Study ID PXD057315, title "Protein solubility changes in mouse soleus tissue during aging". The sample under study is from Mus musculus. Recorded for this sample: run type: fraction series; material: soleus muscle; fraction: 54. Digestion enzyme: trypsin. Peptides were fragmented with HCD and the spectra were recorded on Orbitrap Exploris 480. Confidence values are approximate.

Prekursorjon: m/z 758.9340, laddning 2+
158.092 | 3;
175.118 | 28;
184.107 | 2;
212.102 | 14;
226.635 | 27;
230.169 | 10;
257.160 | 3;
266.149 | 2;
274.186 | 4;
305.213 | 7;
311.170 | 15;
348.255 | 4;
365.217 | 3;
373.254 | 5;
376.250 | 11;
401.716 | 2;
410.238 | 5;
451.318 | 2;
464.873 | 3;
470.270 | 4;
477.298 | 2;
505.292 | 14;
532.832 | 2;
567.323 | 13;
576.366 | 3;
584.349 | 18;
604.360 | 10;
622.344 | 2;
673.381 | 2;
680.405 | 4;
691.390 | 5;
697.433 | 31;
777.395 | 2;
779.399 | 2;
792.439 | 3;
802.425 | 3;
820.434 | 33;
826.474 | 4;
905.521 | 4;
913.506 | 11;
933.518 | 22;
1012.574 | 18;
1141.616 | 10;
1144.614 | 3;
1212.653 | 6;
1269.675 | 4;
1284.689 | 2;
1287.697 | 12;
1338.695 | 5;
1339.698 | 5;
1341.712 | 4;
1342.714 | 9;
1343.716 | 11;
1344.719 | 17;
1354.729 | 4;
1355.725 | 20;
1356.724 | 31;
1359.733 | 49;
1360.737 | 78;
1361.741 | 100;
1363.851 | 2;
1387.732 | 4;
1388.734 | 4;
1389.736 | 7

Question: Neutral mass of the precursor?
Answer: Neutral mass: 1515.853 Da; formula: (m/z − 1.00728) × 2.

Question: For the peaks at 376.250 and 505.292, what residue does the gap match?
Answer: The gap comes to 129.042. The residue that fits is glutamate (E), residue mass 129.043.

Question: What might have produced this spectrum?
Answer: [+304.2071]-AEVSELPNVVR - 0.99

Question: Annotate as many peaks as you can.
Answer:
175.118: y1+ +R
274.186: y2+ +V
373.254: y3+ +V
584.349: y5+ +PN
697.433: y6+ +L
826.474: y7+ +E
913.506: y8+ +S
1012.574: y9+ +V
1141.616: y10+ +E
376.250: b1+ +[+304.2071]-A
505.292: b2+ +E
604.360: b3+ +V
691.390: b4+ +S
820.434: b5+ +E
933.518: b6+ +L
1144.614: b8+ +PN
158.092: y1-NH3+
257.160: y2-NH3+
470.270: y4-NH3+
567.323: y5-NH3+
680.405: y6-NH3+
673.381: b4-H2O+
802.425: b5-H2O+
348.255: a1+
477.298: a2+
576.366: a3+
792.439: a5+
905.521: a6+
311.170: internal PNV
410.238: internal PNVV
305.213: intact tag

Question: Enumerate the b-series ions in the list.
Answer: b1, b2, b3, b4, b5, b6 and b8.

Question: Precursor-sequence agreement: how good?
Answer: Calculation gives m/z 758.9364, hence an error of -3.1 ppm.